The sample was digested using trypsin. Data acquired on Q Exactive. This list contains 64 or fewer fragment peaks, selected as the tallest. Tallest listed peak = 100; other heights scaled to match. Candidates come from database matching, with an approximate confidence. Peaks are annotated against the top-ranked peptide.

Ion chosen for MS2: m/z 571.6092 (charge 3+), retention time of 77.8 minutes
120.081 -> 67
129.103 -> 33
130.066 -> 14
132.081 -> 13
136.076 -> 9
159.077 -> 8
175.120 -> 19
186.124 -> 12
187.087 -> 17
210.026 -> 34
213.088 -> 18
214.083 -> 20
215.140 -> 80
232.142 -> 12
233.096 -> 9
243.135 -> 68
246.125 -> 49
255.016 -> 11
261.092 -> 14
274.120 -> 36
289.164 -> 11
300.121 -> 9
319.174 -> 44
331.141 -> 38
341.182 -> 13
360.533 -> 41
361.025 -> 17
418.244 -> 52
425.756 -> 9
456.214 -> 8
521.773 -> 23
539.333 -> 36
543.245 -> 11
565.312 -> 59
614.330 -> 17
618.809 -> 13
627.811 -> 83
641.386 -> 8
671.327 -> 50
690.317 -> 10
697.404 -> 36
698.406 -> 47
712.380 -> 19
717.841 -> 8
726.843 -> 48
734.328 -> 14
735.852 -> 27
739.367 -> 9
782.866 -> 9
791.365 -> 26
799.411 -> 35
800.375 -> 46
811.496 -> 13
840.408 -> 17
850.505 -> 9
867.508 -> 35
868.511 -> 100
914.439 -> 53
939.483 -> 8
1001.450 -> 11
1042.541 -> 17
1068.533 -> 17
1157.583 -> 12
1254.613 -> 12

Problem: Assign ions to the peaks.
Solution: 120.081 (Imm-F), 175.120 (y(1)), 213.088 (PD internal), 215.140 (a(2)), 232.142 (y(2)), 243.135 (b(2)), 300.121 (SPD internal), 319.174 (y(3)), 341.182 (PDK internal), 418.244 (y(4)), 456.214 (PDKD internal), 521.773 (y(9)^2+), 543.245 (PDKDS internal), 565.312 (y(5)), 618.809 (y(11)-H2O^2+), 627.811 (y(11)^2+), 671.327 (y(12)^2+), 690.317 (PDKDSF internal), 712.380 (y(6)), 726.843 (y(13)-H2O^2+), 735.852 (y(13)^2+), 791.365 (y(14)-H2O^2+), 799.411 (y(7)), 800.375 (y(14)^2+), 914.439 (y(8)), 1001.450 (b(9)), 1042.541 (y(9)), 1254.613 (y(11))

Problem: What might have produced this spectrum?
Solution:
1. IEESPDKDSFFVSGR (99%)
Probable co-eluting peptide: SWGLGTPVAPR (2+, m/z 570.81): 274.120 (b(2)), 331.141 (b(3)), 539.333 (y(5)), 697.404 (y(7)), 867.508 (y(9))